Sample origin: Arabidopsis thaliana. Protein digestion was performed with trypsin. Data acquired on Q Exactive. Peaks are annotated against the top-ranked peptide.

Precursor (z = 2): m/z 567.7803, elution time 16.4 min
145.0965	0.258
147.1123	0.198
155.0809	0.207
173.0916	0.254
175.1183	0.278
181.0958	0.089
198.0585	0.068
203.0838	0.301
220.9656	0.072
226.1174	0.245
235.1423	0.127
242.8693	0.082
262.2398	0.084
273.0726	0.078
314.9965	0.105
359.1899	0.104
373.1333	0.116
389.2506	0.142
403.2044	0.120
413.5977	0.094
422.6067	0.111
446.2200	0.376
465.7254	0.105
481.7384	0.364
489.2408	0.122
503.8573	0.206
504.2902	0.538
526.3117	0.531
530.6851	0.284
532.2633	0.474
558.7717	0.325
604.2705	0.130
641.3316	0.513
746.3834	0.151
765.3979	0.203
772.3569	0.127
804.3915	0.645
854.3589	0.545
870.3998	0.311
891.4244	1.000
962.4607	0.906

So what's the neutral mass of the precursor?
Taking the proton mass 1.00728 off the m/z and then multiplying by 2 gives 1133.546 Da.

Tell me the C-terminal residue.
Residue: arginine (R).

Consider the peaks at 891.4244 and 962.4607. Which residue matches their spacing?
Here the gap is 71.0363, a match for alanine (A) with its residue mass of 71.0371.

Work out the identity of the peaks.
a2 145.10, b2-H2O 155.08, b2 173.09, y1 175.12, b3-H2O 226.12, y3 389.25, y7 2+ 446.22, y8 2+ 481.74, y4 526.31, y9 2+ 532.26, precursor-H2O 2+ 558.77, y5 641.33, y6 804.39, y7 891.42, y8 962.46

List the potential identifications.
{"ATASYDHTIR": "99%"}

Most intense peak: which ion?
The signal at m/z 891.4244 is annotated y7: the last 7 residues (SYDHTIR), charge 1+.